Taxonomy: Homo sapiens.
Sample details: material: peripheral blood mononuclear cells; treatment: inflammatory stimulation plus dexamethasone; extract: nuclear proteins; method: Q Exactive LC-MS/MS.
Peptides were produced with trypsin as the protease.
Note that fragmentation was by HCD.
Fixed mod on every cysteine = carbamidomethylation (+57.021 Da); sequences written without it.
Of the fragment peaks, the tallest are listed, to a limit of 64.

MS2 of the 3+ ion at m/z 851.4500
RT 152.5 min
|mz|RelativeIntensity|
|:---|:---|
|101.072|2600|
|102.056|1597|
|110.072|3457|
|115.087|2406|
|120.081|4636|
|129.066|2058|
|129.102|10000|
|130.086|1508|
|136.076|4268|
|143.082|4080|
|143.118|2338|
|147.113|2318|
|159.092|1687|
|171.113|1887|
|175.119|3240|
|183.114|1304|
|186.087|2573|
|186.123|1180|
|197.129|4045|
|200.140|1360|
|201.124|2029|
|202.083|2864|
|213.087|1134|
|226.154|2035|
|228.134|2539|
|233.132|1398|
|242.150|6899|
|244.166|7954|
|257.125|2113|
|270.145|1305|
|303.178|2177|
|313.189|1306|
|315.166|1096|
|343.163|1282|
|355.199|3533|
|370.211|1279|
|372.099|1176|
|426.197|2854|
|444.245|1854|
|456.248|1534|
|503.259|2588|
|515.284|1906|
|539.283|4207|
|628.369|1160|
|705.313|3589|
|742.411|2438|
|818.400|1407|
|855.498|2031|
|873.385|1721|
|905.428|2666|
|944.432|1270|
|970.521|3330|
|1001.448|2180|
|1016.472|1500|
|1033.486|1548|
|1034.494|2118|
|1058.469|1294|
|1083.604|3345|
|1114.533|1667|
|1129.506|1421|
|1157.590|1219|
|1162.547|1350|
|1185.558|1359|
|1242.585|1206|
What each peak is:
- 147.113: y1 +K
- 244.166: y2 +P
- 444.245: y4 +AE
- 515.284: y5 +A
- 628.369: y6 +L
- 742.411: y7 +N
- 855.498: y8 +I
- 970.521: y9 +D
- 1083.604: y10 +L
- 186.087: b2 +(carb)-AA
- 1001.448: b10
- 1114.533: b11 +I
- 1185.558: b12 +A
- 1242.585: b13 +G
- 129.102: y1-18
- 130.086: y1-17
- 226.154: y2-18
- 355.199: y3-18
- 228.134: internal VAG
- 242.150: internal AVA
- 257.125: internal AGQ
- 343.163: internal DIN
- 370.211: internal IAGQ
- 456.248: internal QVLD
- 101.072: immonium Q
- 102.056: immonium E
Candidate sequences:
1. (carb)-AAVAGEDGRMIAGQVLDINLAAEPK: fairly high, 90%
Precursor error: +8.5 ppm | Intensity explained: 46% | Bond coverage: 14 of 24 | Protein match: Heterogeneous nuclear ribonucleoproteins C1/C2 (HNRNPC, P07910) | Position in protein: 65-89 | Measured neutral mass: 2551.328 Da | Residues the ladder does not order: A1-A2, V3-M10, Q14-V15, A22-E23